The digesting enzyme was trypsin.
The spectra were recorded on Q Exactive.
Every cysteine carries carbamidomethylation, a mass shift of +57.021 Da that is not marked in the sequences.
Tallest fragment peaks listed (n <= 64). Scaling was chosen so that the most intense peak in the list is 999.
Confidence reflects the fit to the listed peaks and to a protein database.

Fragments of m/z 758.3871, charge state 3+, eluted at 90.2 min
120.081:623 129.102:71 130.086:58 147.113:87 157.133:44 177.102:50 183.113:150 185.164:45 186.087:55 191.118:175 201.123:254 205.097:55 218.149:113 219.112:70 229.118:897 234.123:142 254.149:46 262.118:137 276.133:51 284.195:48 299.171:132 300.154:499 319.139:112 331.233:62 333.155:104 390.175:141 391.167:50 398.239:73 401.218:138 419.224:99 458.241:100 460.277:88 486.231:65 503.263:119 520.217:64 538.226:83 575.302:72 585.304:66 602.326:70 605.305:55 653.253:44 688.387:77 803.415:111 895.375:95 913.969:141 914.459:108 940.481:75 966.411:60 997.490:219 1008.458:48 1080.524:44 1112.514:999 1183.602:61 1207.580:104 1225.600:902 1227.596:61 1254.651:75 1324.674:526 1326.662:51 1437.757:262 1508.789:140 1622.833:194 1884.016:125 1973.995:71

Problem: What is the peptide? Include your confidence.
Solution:
* LDAFGFNALVLN(+0.98)GHDIDELAK (confidence 0.99)

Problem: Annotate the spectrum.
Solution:
147.11	y1
218.15	y2
331.23	y3
460.28	y4
575.30	y5
688.39	y6
803.42	y7
940.48	y8
997.49	y9
1112.51	y10
1225.60	y11
1324.67	y12
1437.76	y13
1508.79	y14
1622.83	y15
913.97	y17 2+
1974.00	y18
1080.52	y20 2+
229.12	b2
300.15	b3
129.10	y1-H2O
130.09	y1-NH3
1207.58	y11-H2O
486.23	b5-H2O
201.12	a2
177.10	internal-FG-CO
186.09	internal-NA
191.12	internal-AF-CO
205.10	internal-FG
219.11	internal-AF
234.12	internal-FN-CO
262.12	internal-FN
276.13	internal-AFG
284.20	internal-ALV
299.17	internal-NAL
319.14	internal-GFN
333.16	internal-FNA
390.18	internal-GFNA
398.24	internal-NALV
120.08	imm(F)